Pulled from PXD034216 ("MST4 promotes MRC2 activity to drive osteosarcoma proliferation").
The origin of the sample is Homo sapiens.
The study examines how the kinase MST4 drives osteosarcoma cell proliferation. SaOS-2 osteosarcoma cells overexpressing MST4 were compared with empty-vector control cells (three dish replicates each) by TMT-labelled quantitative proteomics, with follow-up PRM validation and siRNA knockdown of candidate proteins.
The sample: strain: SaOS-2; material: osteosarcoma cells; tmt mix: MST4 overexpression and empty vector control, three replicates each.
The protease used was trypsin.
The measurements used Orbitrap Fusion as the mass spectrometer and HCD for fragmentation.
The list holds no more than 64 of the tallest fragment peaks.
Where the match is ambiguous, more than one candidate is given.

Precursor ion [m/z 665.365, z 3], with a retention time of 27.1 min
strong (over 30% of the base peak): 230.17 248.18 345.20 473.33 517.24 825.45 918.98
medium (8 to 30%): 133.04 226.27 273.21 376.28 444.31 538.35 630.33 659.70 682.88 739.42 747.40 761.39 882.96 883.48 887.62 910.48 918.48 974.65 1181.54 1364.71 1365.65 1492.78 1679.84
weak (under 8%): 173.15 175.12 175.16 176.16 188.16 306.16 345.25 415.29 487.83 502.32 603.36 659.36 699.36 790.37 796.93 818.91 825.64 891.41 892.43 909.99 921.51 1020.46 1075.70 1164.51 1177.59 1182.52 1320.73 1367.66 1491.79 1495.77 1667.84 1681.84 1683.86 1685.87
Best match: [+229.1629]-N[+0.9840]GDIC[+57.0215]ETSGK[+229.1629]PK[+229.1629] (secure)
Modified residues: a TMT 6/10/11-plex tag on the N-terminus, deamidation on N1, carbamidomethylation on C5, a TMT 6/10/11-plex tag on K10 and a TMT 6/10/11-plex tag on K12 | Matched intensity: 60% | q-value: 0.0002 | Source protein: Survival motor neuron protein (SMN1, Q16637) | Taxon: Homo sapiens
Peak identities: 133.04 = C(cam) immonium | 230.17 = cleaved tag | 345.20 = b1 | 376.28 = y1 | 444.31 = y4 2+ | 473.33 = y2 | 487.83 = y5 2+ | 502.32 = internal SGK[+229.1629] | 517.24 = b3 | 538.35 = y6 2+ | 603.36 = internal TSGK[+229.1629] | 630.33 = b4 | 659.36 = prec-H2O 3+ | 659.70 = prec-NH3 3+ | 682.88 = y8 2+ | 739.42 = y9 2+ | 761.39 = b10 2+ | 790.37 = b5 | 796.93 = y10 2+ | 825.45 = y11 2+ | 887.62 = y4 | 974.65 = y5 | 1020.46 = b7 | 1075.70 = y6 | 1164.51 = b9